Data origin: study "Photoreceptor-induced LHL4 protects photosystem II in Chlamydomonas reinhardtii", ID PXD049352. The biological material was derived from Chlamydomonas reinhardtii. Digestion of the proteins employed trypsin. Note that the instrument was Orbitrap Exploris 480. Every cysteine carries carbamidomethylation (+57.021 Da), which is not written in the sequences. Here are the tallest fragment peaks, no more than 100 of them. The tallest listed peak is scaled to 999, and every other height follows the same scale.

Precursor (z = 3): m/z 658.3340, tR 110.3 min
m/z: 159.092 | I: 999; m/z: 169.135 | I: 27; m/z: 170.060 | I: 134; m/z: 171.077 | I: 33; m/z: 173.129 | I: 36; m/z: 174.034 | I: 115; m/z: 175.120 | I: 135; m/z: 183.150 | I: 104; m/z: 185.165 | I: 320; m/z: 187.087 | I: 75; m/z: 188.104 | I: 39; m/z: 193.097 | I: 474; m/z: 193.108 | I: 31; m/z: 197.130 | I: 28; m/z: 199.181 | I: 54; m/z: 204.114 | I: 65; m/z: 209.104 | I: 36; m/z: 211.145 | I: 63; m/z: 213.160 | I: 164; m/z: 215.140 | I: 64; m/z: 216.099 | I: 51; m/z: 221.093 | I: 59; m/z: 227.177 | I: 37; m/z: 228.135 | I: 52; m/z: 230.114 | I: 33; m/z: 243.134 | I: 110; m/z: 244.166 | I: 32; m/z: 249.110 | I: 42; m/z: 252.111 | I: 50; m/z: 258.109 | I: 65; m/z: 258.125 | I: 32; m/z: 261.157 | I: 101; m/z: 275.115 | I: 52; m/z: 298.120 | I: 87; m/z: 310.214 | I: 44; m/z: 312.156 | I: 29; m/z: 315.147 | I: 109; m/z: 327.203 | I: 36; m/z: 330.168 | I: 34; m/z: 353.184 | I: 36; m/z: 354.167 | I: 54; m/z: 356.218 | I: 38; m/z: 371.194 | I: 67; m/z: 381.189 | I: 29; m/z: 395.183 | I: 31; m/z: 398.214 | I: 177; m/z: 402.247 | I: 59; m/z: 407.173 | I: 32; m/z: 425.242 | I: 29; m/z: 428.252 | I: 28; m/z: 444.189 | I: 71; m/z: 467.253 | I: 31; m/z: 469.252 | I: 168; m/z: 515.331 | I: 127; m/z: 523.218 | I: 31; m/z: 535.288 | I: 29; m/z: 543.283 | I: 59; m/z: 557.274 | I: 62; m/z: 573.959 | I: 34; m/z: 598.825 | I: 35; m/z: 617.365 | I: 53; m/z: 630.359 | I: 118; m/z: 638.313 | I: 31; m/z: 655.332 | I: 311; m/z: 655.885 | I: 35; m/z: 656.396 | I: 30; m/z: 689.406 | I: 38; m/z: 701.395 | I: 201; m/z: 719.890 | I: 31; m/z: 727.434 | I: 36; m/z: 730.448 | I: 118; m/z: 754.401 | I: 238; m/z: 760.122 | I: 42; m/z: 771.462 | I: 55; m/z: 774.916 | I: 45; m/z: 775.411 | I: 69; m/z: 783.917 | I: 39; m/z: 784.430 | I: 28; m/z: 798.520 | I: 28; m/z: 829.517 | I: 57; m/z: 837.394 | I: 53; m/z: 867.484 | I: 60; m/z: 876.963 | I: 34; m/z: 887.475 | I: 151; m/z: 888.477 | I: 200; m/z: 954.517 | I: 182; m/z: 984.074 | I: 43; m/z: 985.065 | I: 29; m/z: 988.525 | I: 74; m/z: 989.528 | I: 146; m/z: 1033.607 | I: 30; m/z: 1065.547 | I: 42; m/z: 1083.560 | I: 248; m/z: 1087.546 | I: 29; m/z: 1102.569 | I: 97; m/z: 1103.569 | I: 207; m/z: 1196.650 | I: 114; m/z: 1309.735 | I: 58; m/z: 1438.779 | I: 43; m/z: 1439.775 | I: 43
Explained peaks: 261.16 is y2 +NK, 398.21 is y3 +H, 469.25 is y4 +A, 655.33 is y5 +W, 754.40 is y6 +V, 867.48 is y7 +I, 954.52 is y8 +S, 1083.56 is y9 +E, 1196.65 is y10 +I, 598.83 is y10^2, 1309.74 is y11 +L, 1438.78 is y12 +E, 719.89 is y12^2, 783.92 is y13^2 +Q, 876.96 is y14^2 +W, 221.09 is b2 +GY, 407.17 is b3 +W, 381.19 is y3-NH3, 638.31 is y5-NH3, 1065.55 is y9-H2O, 774.92 is y13-H2O^2, 775.41 is y13-NH3^2, 193.10 is a2, 199.18 is internal LI-CO, 209.10 is internal AH, 215.14 is internal EL-CO, 227.18 is internal LI, 230.11 is internal QE-CO, 243.13 is internal EL, 252.11 is internal HN, 258.11 is internal QE, 258.13 is internal WA, 312.16 is internal IES-H2O, 315.15 is internal WQ, 330.17 is internal IES, 353.18 is internal QEL-H2O, 356.22 is internal ELI, 371.19 is internal QEL, 395.18 is internal WAH, 444.19 is internal WQE, 557.27 is internal WQEL, 159.09 is Imm-W, 1439.78 is y12 iso1
Peptide: GYWQELIESIVWAHNK, probability 0.99
Modifications: none; Monoisotopic mass: 1971.9843 Da; Cleavages seen: 13 of 15; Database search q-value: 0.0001; Taxon: Chlamydomonas reinhardtii; Observed mass: 1971.980 Da; Residues whose order the peaks leave open: G1-Y2, N15-K16
Likely interfering peptide: VLNTWADIINR (2+), giving 175.12 is y1, 213.16 is b2, 327.20 is b3, 402.25 is y3, 428.25 is b4, 515.33 is y4, 630.36 is y5, 701.40 is y6, 887.48 is y7, 988.53 is y8, 1102.57 is y9